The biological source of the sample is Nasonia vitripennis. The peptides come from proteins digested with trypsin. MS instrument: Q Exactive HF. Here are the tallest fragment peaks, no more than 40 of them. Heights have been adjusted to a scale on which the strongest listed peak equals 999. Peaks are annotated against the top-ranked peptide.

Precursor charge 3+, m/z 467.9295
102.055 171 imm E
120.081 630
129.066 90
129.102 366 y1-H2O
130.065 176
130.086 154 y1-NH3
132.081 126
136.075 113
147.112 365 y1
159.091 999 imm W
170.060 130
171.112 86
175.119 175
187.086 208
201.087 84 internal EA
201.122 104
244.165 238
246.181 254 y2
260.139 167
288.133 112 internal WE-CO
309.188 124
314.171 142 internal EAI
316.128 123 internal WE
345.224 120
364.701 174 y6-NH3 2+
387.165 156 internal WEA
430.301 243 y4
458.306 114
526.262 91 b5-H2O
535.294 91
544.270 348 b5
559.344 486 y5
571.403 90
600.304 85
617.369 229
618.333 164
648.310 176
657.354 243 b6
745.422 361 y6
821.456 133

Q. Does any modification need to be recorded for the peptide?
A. No modification to report.

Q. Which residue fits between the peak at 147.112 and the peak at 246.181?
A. A gap of 99.069 fits valine (V), residue mass 99.068.

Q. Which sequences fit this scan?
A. NKATELWEAIVK
Conf.: near certain, 99%
Competing matches: none

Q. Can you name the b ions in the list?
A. b5 and b6.